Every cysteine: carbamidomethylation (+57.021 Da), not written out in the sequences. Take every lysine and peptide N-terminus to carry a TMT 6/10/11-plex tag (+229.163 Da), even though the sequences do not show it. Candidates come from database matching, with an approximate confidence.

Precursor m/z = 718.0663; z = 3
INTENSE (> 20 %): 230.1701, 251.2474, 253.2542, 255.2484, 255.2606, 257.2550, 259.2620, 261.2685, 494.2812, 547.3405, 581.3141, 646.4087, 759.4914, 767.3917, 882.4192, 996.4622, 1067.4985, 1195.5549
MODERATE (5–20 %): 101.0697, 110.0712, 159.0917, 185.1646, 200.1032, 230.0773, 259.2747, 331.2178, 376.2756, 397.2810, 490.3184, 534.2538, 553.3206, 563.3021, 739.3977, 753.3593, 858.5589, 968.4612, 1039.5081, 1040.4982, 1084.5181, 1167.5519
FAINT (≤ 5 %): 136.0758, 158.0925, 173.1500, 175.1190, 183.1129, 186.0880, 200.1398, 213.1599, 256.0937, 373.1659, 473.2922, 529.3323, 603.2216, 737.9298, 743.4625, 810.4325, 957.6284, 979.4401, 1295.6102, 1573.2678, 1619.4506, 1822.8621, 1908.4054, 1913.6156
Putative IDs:
- TYSWDNAQVVLVGNK | 99%
Modifications: only the fixed ones
Calculated mass: 2151.1730 Da
From protein: Ras-related protein Rab-3C (MGAL_10B039024, A0A8B6FZN1)
Precursor neutral mass: 2151.177 Da
Assignments: 376.2756 (y(1)) | 490.3184 (y(2)) | 547.3405 (y(3)) | 646.4087 (y(4)) | 759.4914 (y(5)) | 858.5589 (y(6)) | 957.6284 (y(7)) | 331.2178 (b(1)) | 494.2812 (b(2)) | 581.3141 (b(3)) | 767.3917 (b(4)) | 882.4192 (b(5)) | 996.4622 (b(6)) | 1067.4985 (b(7)) | 1195.5549 (b(8)) | 473.2922 (y(2)-17) | 529.3323 (y(3)-18) | 563.3021 (b(3)-18) | 979.4401 (b(6)-17) | 553.3206 (a(3)) | 739.3977 (a(4)) | 968.4612 (a(6)) | 1039.5081 (a(7)) | 158.0925 (int(NA-28)) | 185.1646 (int(VL-28)) | 186.0880 (int(NA)) | 200.1032 (int(AQ)) | 213.1599 (int(VL)) | 230.0773 (int(DN)) | 101.0697 (imm. Q) | 136.0758 (imm. Y) | 159.0917 (imm. W) | 230.1701 (whole tag)

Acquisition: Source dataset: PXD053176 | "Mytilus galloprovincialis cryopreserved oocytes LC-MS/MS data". Organism of origin: Mytilus galloprovincialis. Experimental condition: material: oocytes; multiplexed conditions: seawater control, DMSO 1.5 M, ethylene glycol 1.5 M, each cryoprotectant with flash freezing or monitored slow freezing; fraction: 6. Cleavage enzyme: trypsin. Tandem mass spectra were obtained on LTQ Orbitrap Elite.